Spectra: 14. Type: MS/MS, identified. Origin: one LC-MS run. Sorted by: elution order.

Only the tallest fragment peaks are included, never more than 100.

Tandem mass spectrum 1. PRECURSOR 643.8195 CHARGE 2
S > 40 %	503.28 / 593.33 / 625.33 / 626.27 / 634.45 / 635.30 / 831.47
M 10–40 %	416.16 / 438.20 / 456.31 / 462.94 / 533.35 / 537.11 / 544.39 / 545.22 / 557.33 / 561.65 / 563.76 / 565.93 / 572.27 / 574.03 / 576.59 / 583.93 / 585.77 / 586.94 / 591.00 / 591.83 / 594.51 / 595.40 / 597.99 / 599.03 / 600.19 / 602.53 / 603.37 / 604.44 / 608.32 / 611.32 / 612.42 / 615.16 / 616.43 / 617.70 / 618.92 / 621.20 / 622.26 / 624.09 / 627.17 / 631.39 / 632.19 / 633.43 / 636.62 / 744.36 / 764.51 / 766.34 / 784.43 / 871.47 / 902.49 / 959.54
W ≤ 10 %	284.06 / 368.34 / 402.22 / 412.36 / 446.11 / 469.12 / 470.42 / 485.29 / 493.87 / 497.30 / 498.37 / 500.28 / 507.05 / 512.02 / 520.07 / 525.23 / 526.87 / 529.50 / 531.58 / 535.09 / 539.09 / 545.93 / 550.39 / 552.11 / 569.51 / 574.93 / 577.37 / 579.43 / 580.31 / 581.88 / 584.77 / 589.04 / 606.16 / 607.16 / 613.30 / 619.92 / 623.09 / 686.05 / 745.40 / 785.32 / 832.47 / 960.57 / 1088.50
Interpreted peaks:
ion	m/z
y(4)	416.16
b(5)-H2O	438.20
b(5)	456.31
y(5)-H2O	485.29
y(5)	503.28
b(6)-H2O	525.23
y(12)++	593.33
y(6)	631.39
y(7)	744.36
y(7) isotope	745.40
b(8)-H2O	766.34
b(8)	784.43
b(8) isotope	785.32
y(8)	831.47
y(8) isotope	832.47
b(9)	871.47
y(9)	902.49
y(10)	959.54
y(10) isotope	960.57
y(11)	1088.50
Leading candidate: TPEGASLQSPSGR (confidence 99%)

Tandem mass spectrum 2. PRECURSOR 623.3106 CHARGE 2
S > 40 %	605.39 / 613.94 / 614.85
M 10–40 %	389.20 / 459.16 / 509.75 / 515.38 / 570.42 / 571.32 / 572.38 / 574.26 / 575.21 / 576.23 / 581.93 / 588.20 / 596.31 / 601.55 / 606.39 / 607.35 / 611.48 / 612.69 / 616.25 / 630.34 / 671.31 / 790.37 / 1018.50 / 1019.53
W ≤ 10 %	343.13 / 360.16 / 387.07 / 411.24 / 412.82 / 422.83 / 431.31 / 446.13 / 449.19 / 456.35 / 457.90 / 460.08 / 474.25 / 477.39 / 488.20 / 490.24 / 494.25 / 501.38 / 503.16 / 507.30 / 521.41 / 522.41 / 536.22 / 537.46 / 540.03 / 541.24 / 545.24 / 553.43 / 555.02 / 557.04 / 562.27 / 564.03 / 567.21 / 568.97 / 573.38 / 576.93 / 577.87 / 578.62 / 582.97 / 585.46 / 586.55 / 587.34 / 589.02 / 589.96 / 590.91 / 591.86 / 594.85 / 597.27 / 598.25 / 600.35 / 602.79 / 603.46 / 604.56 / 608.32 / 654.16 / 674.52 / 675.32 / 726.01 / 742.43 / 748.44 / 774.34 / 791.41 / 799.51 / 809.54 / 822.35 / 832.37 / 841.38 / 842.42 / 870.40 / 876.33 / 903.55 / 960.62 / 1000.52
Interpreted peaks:
ion	m/z
b(3)	343.13
b(4)	456.35
y(4)-NH3	459.16
y(4)-NH3 isotope	460.08
y(9)++	509.75
parent-H2O++	613.94
b(5)	616.25
y(6)	630.34
y(7)	790.37
y(7) isotope	791.41
y(8)	903.55
y(9)	1018.50
y(9) isotope	1019.53
Leading candidate: INDLC[+57.0215]PGTEVK (confidence 99%)

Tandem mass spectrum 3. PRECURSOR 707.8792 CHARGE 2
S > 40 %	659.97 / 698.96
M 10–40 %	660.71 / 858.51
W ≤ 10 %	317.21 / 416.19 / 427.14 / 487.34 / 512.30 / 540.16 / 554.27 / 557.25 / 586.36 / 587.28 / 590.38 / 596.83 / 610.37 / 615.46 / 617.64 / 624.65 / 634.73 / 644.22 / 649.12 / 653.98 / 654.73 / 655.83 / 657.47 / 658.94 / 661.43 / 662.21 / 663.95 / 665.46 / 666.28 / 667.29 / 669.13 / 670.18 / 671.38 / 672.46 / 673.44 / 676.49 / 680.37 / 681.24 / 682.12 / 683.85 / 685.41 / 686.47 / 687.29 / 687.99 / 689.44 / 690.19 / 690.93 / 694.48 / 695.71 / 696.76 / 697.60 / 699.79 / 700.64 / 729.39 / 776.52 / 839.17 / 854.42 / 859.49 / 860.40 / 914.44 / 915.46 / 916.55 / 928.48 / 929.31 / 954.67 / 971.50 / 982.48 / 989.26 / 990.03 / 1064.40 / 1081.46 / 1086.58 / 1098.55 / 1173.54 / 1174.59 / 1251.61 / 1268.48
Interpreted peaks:
ion	m/z
y(3)	317.21
b(4)-NH3	427.14
b(5)-NH3	540.16
b(6)	686.47
b(6) isotope	687.29
parent-H2O++	698.96
y(7)	729.39
y(8)	858.51
y(8) isotope	859.49
b(9)-NH3	982.48
b(10)-NH3	1081.46
y(11)	1173.54
y(11) isotope	1174.59
Leading candidate: QISDIENQAVGLK (confidence 99%)

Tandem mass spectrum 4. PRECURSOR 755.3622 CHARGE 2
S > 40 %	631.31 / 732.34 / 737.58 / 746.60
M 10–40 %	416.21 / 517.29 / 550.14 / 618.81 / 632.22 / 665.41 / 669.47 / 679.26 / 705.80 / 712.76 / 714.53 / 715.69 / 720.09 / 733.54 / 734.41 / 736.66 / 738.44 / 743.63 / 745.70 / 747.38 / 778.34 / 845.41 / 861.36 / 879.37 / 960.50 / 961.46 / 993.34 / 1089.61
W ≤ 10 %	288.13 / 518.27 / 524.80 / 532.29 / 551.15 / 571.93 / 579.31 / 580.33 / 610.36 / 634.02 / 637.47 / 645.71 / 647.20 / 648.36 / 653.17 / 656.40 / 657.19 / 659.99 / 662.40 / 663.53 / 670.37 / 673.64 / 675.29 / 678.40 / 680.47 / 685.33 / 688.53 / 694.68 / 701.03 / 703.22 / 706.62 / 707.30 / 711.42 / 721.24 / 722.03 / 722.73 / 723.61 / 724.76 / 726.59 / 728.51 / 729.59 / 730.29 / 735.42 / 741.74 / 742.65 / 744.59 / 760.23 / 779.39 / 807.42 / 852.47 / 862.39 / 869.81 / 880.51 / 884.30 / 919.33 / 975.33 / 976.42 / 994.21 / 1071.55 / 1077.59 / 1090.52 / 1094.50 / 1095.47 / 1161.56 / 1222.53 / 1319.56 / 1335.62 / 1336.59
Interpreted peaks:
ion	m/z
y(2)	288.13
y(3)	416.21
y(4)	517.29
y(4) isotope	518.27
b(5)-H2O	532.29
b(5)	550.14
y(10)++	618.81
y(5)	631.31
y(5) isotope	632.22
b(6)-H2O	647.20
y(11)++	669.47
y(6)	732.34
y(6) isotope	733.54
parent-H2O++	746.60
b(7)-H2O	760.23
b(7)	778.34
b(7) isotope	779.39
y(7)	845.41
b(8)-H2O	861.36
b(8)-H2O isotope	862.39
b(8)	879.37
b(8) isotope	880.51
y(8)	960.50
y(8) isotope	961.46
b(9)-H2O	975.33
b(9)	993.34
b(9) isotope	994.21
y(9)-H2O	1071.55
y(9)	1089.61
y(9) isotope	1090.52
b(10)	1094.50
b(10) isotope	1095.47
b(11)	1222.53
y(11)-H2O	1319.56
b(12)	1335.62
b(12) isotope	1336.59
Leading candidate: GDTFEDITNTQIR (confidence 99%)

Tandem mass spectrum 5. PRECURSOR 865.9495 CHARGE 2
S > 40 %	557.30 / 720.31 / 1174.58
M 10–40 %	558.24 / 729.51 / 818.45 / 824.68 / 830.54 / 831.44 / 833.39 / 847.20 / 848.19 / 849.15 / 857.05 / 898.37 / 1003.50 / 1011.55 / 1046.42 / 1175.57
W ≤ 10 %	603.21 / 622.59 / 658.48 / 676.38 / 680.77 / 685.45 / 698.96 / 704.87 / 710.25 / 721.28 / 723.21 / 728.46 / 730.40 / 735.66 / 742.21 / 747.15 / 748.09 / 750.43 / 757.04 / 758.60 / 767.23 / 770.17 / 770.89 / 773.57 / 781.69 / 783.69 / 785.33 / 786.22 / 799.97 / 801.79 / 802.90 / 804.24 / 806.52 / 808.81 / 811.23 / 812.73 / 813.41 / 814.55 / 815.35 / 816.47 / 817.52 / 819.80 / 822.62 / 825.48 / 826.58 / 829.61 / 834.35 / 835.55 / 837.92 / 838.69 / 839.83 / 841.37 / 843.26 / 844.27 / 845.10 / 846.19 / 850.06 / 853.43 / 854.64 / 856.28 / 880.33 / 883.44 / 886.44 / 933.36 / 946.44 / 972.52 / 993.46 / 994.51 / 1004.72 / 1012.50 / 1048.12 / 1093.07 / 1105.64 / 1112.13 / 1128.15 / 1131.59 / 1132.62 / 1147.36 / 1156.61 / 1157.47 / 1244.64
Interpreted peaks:
ion	m/z
y(5)	557.30
y(5) isotope	558.24
b(6)-H2O	710.25
y(6)	720.31
y(6) isotope	721.28
b(7)-H2O	767.23
b(7)	785.33
y(7)	833.39
y(7) isotope	834.35
parent-H2O++	857.05
b(8)	898.37
y(8)	946.44
b(9)-H2O	993.46
y(9)	1003.50
b(9)	1011.55
b(9) isotope	1012.50
y(10)	1131.59
y(10) isotope	1132.62
b(10)-H2O	1156.61
b(10)	1174.58
b(10) isotope	1175.57
y(11)	1244.64
Leading candidate: EEEVLQGIIYPPTSR (confidence 99%)

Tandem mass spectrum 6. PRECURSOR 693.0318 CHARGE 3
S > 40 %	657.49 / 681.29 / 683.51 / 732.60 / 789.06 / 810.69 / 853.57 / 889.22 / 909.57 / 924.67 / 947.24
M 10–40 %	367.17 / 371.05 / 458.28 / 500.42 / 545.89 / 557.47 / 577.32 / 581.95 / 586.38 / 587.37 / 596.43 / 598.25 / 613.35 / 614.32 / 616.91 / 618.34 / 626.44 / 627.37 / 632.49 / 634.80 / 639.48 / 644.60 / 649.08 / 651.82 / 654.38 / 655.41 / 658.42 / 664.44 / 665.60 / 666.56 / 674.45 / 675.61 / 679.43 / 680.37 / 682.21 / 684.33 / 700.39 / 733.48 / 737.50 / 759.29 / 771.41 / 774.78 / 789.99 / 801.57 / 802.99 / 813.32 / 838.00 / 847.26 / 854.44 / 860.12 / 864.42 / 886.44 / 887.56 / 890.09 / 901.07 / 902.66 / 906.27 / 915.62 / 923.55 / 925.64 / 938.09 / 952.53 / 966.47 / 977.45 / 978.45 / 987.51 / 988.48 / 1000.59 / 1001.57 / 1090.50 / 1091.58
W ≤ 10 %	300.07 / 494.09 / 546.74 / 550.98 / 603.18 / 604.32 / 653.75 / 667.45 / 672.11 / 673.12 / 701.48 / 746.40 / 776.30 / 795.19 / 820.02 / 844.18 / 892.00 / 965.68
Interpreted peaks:
ion	m/z
y(4)	458.28
b(11)++	545.89
y(11)++	550.98
y(6) or y(12)++	586.38
b(12)++	596.43
y(7)	700.39
b(8)	759.29
y(8)	771.41
b(17)++	810.69
b(18)++	860.12
y(9)	886.44
y(9) isotope	887.56
b(9)	906.27
b(19)++	909.57
y(19)++	947.24
b(20)++	966.47
b(10)	977.45
b(10) isotope	978.45
y(10)	987.51
y(10) isotope	988.48
b(11)	1090.50
b(11) isotope	1091.58
Leading candidate: ALSLSDGDFAITDANGAVVLK (confidence 99%)

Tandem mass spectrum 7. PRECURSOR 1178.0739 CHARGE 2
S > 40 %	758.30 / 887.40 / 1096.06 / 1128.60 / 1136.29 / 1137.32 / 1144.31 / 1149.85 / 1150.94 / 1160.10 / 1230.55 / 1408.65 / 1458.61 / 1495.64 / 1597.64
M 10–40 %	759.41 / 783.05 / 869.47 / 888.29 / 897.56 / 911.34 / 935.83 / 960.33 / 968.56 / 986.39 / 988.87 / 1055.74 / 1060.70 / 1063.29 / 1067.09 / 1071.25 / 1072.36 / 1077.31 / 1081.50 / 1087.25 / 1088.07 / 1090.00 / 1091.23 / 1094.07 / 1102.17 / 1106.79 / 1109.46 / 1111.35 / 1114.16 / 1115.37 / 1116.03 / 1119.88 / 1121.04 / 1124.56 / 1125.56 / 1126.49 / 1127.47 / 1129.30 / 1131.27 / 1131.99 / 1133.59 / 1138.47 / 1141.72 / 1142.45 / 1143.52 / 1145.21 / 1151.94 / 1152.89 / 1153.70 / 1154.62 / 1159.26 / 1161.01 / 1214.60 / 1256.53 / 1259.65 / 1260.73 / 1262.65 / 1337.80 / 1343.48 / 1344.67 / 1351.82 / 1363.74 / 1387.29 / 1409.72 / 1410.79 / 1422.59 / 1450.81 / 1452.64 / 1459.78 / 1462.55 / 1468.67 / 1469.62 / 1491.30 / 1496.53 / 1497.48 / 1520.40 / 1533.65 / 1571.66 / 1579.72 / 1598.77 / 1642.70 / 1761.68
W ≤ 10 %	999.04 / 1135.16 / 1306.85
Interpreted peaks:
ion	m/z
y(7)	758.30
y(7) isotope	759.41
y(8)	887.40
y(8) isotope	888.29
b(8)	897.56
y(9)	986.39
y(10)	1115.37
y(20)++	1128.60
y(11)	1230.55
y(12)	1343.48
y(13)	1458.61
y(13) isotope	1459.78
b(13)	1468.67
b(13) isotope	1469.62
y(14)	1571.66
b(14)-H2O	1579.72
b(14)	1597.64
b(14) isotope	1598.77
y(15)	1642.70
Leading candidate: VYSSYLALDLDEVEPC[+57.0215]ISGPK (confidence 99%)

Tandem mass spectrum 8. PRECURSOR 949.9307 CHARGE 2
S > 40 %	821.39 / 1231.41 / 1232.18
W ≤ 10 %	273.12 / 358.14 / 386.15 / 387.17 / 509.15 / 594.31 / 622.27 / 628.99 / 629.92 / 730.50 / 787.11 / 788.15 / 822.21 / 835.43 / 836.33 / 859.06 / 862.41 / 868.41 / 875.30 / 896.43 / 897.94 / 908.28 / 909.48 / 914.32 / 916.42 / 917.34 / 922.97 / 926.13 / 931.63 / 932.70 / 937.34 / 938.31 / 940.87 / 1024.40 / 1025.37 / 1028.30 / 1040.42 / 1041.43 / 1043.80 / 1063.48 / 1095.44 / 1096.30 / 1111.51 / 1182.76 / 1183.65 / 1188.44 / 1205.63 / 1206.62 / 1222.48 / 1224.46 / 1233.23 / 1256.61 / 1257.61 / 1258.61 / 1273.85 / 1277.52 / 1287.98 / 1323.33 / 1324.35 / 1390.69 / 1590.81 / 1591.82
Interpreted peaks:
ion	m/z
y(4)	509.15
y(5)	622.27
y(9)	1040.42
y(9) isotope	1041.43
Leading candidate: MTAIEELAGM[+15.9949]DVLC[+57.0215]SDK (confidence 85%)

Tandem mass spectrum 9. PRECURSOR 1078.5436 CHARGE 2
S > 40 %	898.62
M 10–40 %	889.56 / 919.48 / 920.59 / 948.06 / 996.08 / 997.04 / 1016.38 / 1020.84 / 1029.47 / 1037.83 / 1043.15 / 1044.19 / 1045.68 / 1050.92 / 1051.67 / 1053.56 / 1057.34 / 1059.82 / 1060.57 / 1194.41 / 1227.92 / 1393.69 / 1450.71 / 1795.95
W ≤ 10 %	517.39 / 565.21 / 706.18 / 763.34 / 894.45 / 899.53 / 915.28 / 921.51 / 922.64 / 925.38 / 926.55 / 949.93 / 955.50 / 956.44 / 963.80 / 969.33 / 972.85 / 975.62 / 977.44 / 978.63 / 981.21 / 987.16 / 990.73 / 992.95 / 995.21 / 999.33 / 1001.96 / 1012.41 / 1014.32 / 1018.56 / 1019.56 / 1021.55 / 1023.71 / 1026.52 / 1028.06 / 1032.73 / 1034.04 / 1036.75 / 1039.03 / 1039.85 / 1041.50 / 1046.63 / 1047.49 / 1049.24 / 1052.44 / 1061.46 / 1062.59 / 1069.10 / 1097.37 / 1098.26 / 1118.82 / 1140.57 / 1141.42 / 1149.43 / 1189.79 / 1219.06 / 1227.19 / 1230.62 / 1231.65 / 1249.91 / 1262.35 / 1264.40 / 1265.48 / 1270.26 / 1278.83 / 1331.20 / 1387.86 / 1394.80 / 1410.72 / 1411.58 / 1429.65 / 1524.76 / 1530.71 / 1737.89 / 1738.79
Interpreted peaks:
ion	m/z
y(4)	565.21
b(7)	763.34
y(16)-H2O++ or a(9)	889.56
y(7)	894.45
y(16)++	898.62
y(17)++	948.06
y(18)-H2O++	996.08
b(10)-NH3	999.33
b(10)	1016.38
y(8)	1041.50
y(9)	1140.57
y(9) isotope	1141.42
y(12)	1393.69
y(12) isotope	1394.80
y(13)	1450.71
b(16)-NH3	1737.89
b(16)-NH3 isotope	1738.79
y(16)	1795.95
Leading candidate: FNVPTFGPGVVFDVDYQVR (confidence 90%)

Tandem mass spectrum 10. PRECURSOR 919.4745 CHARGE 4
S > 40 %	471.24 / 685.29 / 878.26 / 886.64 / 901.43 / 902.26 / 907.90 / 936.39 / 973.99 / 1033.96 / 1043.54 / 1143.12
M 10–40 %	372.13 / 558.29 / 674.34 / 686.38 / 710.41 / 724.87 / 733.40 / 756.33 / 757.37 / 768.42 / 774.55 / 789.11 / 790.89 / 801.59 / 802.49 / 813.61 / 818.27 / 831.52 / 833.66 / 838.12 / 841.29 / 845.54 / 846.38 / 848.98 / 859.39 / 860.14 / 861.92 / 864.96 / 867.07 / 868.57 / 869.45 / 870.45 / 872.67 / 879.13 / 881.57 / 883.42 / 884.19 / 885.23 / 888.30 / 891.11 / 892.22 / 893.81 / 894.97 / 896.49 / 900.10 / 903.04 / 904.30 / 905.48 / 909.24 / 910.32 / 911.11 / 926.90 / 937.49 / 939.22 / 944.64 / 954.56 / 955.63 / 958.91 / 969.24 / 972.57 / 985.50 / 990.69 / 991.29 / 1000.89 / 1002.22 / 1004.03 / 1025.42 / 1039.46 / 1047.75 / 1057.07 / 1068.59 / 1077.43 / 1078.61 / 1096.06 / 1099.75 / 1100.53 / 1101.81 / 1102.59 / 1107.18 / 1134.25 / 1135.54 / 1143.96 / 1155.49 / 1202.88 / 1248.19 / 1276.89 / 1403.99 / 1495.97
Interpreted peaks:
ion	m/z
y(4)	372.13
b(6)	674.34
y(7)	685.29
y(7) isotope	686.38
y(8)	756.33
y(8) isotope	757.37
y(9)	869.45
y(25)+++	878.26
b(9)	901.43
b(10)	972.57
y(19)++	990.69
b(11)	1043.54
y(11)	1099.75
b(23)++	1155.49
y(23)++	1202.88
b(27)++	1403.99
b(29)++	1495.97
Leading candidate: AFNLIDGAVAANNPTLLAMNQVAEHMVLAGQQPAGK (confidence 90%)

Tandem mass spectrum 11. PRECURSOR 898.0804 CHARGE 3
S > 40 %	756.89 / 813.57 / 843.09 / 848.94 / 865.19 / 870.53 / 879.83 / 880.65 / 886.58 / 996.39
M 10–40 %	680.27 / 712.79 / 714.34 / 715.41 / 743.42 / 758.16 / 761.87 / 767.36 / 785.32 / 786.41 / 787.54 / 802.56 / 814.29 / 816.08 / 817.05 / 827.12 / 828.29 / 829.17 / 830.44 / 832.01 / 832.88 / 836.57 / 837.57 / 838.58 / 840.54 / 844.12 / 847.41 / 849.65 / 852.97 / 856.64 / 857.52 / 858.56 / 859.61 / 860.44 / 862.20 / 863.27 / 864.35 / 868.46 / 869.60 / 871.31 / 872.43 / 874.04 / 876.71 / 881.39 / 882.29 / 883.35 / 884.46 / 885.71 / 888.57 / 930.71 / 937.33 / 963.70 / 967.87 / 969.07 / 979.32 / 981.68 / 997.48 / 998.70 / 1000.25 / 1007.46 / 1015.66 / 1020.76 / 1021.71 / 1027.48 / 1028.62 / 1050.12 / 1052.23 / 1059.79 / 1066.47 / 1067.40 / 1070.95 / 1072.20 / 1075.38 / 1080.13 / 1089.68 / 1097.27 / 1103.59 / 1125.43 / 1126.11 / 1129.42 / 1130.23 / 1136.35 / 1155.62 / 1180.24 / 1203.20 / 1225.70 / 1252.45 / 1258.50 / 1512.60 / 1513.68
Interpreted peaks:
ion	m/z
y(5)	680.27
b(13)++	756.89
y(6)	767.36
y(13)++	802.56
b(14)++	813.57
b(15)++	848.94
b(17)++	963.70
y(8)	996.39
y(8) isotope	997.48
y(9)	1067.40
b(11)	1252.45
b(13)	1512.60
b(13) isotope	1513.68
Leading candidate: LDSDLTESDLYFLLANDSDEFNR (confidence 90%)

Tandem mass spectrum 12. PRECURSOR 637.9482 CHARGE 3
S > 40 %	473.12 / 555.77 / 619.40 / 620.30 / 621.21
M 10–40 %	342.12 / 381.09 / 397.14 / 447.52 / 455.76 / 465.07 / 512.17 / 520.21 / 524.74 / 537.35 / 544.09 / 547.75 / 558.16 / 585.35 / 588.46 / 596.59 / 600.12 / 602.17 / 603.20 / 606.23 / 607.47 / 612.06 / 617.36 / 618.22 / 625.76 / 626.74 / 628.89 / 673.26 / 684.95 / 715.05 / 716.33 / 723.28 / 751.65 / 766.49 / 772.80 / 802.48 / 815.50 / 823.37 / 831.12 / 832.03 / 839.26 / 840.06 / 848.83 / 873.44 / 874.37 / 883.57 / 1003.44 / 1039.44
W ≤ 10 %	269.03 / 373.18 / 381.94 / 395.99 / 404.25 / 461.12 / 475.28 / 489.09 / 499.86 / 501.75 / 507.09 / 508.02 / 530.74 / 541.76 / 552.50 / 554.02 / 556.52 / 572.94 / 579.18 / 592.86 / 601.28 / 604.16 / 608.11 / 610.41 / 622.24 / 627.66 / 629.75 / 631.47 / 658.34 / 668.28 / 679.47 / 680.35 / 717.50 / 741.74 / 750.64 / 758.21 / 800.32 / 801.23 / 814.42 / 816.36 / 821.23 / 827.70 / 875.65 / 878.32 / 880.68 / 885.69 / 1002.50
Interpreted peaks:
ion	m/z
y(3)	381.09
b(8)++	455.76
y(8)++	501.75
b(9)++	520.21
y(9)++	537.35
b(10)++	555.77
b(11)++	620.30
y(5)	673.26
b(12)++	684.95
b(6)-NH3	723.28
b(13)++	766.49
y(6)	802.48
b(7)	839.26
b(14)++	840.06
y(7)	873.44
y(7) isotope	874.37
b(15)++	883.57
y(8)	1002.50
b(9)	1039.44
Leading candidate: SYVDQM[+15.9949]VAEAEEYFSK (confidence 90%)

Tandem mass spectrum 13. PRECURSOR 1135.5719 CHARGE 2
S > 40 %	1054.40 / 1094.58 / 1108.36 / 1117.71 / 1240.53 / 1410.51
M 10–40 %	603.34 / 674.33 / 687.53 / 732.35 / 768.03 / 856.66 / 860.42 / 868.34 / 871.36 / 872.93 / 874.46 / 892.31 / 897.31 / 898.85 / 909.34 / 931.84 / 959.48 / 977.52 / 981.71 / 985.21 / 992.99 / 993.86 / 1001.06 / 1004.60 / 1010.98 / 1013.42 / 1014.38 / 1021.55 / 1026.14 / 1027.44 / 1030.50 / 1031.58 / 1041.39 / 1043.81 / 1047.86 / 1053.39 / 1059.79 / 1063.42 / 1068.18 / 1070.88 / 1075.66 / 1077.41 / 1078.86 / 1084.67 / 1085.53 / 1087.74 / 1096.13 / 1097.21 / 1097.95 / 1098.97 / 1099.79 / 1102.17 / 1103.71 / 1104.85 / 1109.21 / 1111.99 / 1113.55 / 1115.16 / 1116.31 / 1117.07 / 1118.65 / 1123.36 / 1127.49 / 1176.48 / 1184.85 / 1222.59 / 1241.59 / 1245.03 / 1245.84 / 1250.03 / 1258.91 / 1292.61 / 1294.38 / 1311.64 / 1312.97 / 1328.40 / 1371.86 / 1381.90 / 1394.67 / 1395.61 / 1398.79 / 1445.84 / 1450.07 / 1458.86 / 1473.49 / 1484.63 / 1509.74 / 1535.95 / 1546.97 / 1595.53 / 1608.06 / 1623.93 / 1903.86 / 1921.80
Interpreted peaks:
ion	m/z
b(8)	860.42
y(7)	897.31
b(9)	959.48
y(17)++	1001.06
b(10)	1030.50
b(10) isotope	1031.58
y(9)	1127.49
y(10)	1240.53
y(11)	1311.64
y(12)	1410.51
y(13)	1509.74
Leading candidate: VGITNYLVVALDDSIENFC[+57.0215]K (confidence 90%)

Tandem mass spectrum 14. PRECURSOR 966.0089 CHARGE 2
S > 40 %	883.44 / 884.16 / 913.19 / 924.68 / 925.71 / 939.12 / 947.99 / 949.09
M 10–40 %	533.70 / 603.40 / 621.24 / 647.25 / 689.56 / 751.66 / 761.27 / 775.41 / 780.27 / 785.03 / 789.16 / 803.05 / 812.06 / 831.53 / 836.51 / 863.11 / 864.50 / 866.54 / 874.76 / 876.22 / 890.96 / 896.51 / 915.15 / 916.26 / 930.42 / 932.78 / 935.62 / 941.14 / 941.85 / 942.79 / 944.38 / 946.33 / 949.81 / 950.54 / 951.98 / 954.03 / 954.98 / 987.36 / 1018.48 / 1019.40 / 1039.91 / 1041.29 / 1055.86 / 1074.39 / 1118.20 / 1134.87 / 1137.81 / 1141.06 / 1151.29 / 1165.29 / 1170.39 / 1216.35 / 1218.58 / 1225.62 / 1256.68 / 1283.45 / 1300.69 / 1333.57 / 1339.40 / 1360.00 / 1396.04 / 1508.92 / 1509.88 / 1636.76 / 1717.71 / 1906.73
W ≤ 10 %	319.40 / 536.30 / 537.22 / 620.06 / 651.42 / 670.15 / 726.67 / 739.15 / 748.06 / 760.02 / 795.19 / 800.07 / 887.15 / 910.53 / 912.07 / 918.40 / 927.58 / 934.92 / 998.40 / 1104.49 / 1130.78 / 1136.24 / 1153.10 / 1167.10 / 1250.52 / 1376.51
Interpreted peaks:
ion	m/z
y(4)	536.30
b(9)	913.19
y(8)	1018.48
b(10)	1041.29
y(10)	1218.58
b(14)	1508.92
b(14) isotope	1509.88
b(15)	1636.76
Leading candidate: SEPSLAQTVQQLLLQEF (confidence 90%)

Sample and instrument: Proteins were proteolysed with trypsin. MS/MS fragmentation: CID. The fragment scans are low resolution (about ±0.5 m/z).